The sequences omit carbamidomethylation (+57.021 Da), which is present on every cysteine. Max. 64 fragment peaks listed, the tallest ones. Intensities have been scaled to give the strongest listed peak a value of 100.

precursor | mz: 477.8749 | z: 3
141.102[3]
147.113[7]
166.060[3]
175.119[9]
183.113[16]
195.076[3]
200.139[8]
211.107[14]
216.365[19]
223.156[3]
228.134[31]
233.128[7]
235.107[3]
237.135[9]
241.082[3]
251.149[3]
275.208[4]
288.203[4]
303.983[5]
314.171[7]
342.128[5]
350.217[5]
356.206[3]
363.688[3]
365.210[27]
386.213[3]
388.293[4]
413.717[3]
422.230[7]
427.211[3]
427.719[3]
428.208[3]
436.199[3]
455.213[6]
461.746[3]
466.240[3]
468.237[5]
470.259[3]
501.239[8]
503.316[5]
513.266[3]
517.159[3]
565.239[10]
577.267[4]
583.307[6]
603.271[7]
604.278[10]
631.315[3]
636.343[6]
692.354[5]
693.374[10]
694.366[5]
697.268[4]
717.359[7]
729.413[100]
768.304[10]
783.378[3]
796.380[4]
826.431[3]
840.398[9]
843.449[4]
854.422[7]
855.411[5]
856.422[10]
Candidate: CGHGLDGAVDM(ox)GAR, 90%
PTMs: oxidation on M11; Molecular formula: C55H90N20O21S2; Precursor mass error: -0.1 ppm; Backbone bonds with an ion: 4 of 13; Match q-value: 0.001; Protein match: Aldehyde dehydrogenase family 16 member A1 (ALDH16A1, A6QR56); Location: 332-345; Organism: Bos taurus; Neutral mass: 1430.603 Da
Annotation:
141.102[3] ?
147.113[7] ?
166.060[3] ?
175.119[9] y1
183.113[16] ?
195.076[3] ?
200.139[8] ?
211.107[14] ?
216.365[19] ?
223.156[3] ?
228.134[31] ?
233.128[7] ?
235.107[3] ?
237.135[9] ?
241.082[3] ?
251.149[3] ?
275.208[4] ?
288.203[4] ?
303.983[5] ?
314.171[7] ?
342.128[5] ?
350.217[5] ?
356.206[3] ?
363.688[3] ?
365.210[27] ?
386.213[3] y4-CH4SO
388.293[4] ?
413.717[3] ?
422.230[7] ?
427.211[3] ?
427.719[3] ?
428.208[3] ?
436.199[3] ?
455.213[6] ?
461.746[3] ?
466.240[3] ?
468.237[5] ?
470.259[3] ?
501.239[8] y5-CH4SO
503.316[5] ?
513.266[3] ?
517.159[3] ?
565.239[10] y5
577.267[4] ?
583.307[6] ?
603.271[7] ?
604.278[10] ?
631.315[3] ?
636.343[6] ?
692.354[5] ?
693.374[10] ?
694.366[5] ?
697.268[4] b7
717.359[7] ?
729.413[100] ?
768.304[10] b8
783.378[3] ?
796.380[4] ?
826.431[3] ?
840.398[9] ?
843.449[4] ?
854.422[7] ?
855.411[5] ?
856.422[10] ?

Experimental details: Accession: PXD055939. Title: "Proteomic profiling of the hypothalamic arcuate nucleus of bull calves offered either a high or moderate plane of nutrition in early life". The sample analysed here came from Bos taurus. Experimental condition: material: hypothalamic arcuate nucleus. The digest was prepared with trypsin. MS instrument: Q Exactive HF | fragmentation: HCD.